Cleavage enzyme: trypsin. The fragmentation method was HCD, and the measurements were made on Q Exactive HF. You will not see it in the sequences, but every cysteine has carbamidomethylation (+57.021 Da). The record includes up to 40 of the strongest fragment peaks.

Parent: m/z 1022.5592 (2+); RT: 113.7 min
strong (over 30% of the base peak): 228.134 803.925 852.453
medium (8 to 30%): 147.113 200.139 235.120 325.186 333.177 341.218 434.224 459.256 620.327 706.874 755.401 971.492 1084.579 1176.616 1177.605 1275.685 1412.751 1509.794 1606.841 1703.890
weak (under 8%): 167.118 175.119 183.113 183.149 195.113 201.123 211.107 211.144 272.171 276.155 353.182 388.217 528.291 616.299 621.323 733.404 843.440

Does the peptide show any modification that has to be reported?
None.

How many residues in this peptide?
Its length is 19 residues.

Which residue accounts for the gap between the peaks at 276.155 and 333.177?
Gap 57.022: glycine (G), residue mass 57.021.

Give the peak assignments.
y16++ at 852.453; b2 at 228.134; y15++ at 803.925; y15 at 1606.841; y14++ at 755.401; y14 at 1509.794; y4 at 434.224; y16 at 1703.890; b3 at 341.218; y11 at 1176.616; y6 at 620.327; y13++ at 706.874; y3 at 333.177; int(NIP) at 325.186; y1 at 147.113; int(PH) at 235.120; a2 at 200.139; y13 at 1412.751; y12 at 1275.685; int(PP-CO) at 167.118; y7 at 733.404; int(PP) at 195.113; b2-NH3 at 211.107; int(PPPHV) at 528.291; int(IP) at 211.144; int(VT-H2O) at 183.113; int(VT) at 201.123; int(IP-CO) at 183.149; y16-H2O++ at 843.440; y2 at 276.155

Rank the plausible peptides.
1. INIPPPHVTNEVISVTGEK (99%)

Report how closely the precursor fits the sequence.
Error in ppm: +1.9 (calculated m/z 1022.5573).

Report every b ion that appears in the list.
b2 and b3.

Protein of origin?
K Homology domain-containing protein (vgln-1, Q17832, Caenorhabditis elegans), residues 241 to 259.